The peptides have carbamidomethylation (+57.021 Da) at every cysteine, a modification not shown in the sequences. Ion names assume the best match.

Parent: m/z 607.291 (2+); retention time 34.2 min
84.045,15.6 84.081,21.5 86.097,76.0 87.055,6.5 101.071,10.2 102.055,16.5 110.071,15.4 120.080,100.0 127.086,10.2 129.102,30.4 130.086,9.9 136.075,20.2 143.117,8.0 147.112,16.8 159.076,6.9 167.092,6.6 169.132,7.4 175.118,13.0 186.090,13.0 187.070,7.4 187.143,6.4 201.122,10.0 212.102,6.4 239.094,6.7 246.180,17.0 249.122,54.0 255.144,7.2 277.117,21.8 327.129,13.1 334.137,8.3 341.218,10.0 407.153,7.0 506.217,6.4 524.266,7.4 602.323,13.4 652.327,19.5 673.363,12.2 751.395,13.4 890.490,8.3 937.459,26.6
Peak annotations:
  147.112 y1 +K
  246.180 y2 +V
  524.266 y4 +YD
  652.327 y6 +GA
  751.395 y7 +V
  937.459 y9 +GE
  277.117 b2 +FE
  334.137 b3 +G
  129.102 y1-H2O
  130.086 y1-NH3
  249.122 a2
  159.076 EG-CO internal
  187.070 EG internal
  407.153 GAYD internal
  84.045 immonium E-H2O
  84.081 immonium K-NH3
  102.055 immonium E
  120.080 immonium F
  136.075 immonium Y
Possible sequences: {"FEGEVGAYDVK": 0.99}
Modified residues: none; Chemical formula: C55H80N12O19; Calculated monoisotopic mass: 1212.5663 Da; Backbone bonds with an ion: 7 of 10; Protein: PsbP C-terminal domain-containing protein (PHATRDRAFT_48359, B7G6V4); Protein positions: 93-103; Taxon: Phaeodactylum tricornutum; Residues whose order the peaks leave open: F1-E2, G6-A7, Y8-D9

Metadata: Sample from Phaeodactylum tricornutum. Recorded for this sample: material: cells. The protease here was trypsin. Instrument = Q Exactive Plus.